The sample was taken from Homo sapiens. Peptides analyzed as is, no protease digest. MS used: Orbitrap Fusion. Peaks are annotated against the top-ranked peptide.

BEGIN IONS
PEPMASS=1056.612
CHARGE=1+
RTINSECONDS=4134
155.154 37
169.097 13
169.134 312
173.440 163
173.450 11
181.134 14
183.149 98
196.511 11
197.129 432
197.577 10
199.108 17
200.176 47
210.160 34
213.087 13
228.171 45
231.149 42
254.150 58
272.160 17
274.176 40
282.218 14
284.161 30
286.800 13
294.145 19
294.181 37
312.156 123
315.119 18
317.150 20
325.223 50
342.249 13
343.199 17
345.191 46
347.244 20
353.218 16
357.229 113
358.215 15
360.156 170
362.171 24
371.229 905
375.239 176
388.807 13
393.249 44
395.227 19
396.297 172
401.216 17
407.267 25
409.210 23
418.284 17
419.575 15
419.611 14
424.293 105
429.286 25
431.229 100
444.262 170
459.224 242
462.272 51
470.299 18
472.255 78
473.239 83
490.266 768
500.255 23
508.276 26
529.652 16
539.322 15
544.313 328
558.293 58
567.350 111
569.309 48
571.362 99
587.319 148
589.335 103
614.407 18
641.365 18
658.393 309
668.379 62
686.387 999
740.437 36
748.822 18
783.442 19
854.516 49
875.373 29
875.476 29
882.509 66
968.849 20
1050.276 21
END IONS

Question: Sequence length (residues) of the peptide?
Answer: 10 residues.

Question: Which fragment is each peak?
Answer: 274.176 y3 +VGV | 371.229 y4 +P | 470.299 y5 +V | 567.350 y6 +P | 228.171 b2 +KV | 375.239 b3 +F | 490.266 b4 +D | 587.319 b5 +P | 686.387 b6 +V | 783.442 b7 +P | 882.509 b8 +V | 353.218 y4-H2O | 569.309 b5-H2O | 668.379 b6-H2O | 200.176 a2 | 347.244 a3 | 462.272 a4 | 658.393 a6 | 854.516 a8 | 169.134 internal PV-CO | 197.129 internal PV | 213.087 internal DP | 254.150 internal PVG | 294.181 internal PVP | 312.156 internal DPV | 360.156 internal FDP | 362.171 internal VFD | 393.249 internal PVPV | 409.210 internal DPVP | 459.224 internal VFDP

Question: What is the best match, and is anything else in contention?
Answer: KVFDPVPVGV, high

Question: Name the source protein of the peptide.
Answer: ATP-dependent RNA helicase A (DHX9, Q08211), residues 697 to 706.